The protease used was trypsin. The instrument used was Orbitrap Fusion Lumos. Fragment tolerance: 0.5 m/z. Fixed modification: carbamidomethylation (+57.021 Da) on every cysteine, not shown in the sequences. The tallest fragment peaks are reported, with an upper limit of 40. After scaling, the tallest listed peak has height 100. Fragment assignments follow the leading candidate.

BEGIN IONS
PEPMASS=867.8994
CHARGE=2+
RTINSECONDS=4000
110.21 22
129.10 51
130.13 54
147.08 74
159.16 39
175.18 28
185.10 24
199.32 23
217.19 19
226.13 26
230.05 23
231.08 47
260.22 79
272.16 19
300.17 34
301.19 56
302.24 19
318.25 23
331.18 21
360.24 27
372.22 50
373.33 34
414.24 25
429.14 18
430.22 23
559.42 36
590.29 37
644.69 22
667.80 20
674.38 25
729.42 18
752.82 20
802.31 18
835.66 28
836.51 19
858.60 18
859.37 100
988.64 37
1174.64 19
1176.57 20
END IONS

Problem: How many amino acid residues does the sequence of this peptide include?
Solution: 14 residues.

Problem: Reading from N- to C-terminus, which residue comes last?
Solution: K, that is, lysine.

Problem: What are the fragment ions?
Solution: 147.08 -> y1 +K, 260.22 -> y2 +I, 373.33 -> y3 +I, 559.42 -> y4 +W, 674.38 -> y5 +D, 988.64 -> y8 +EGK, 1174.64 -> y9 +W, 752.82 -> y12 2+ +SEN, 231.08 -> b2 +DD, 318.25 -> b3 +S, 1176.57 -> b10, 129.10 -> y1-H2O, 130.13 -> y1-NH3, 300.17 -> b3-H2O, 429.14 -> b4-H2O, 430.22 -> y7 2+ or b4-NH3, 729.42 -> b6-H2O or b12-H2O 2+, 159.16 -> imm W

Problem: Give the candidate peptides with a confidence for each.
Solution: {"DDSENWEGKDWIIK": "almost certain"}

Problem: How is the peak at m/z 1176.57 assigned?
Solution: The ion at m/z 1176.57 is b10, corresponding to the first 10 residues (DDSENWEGKD), charge 1+.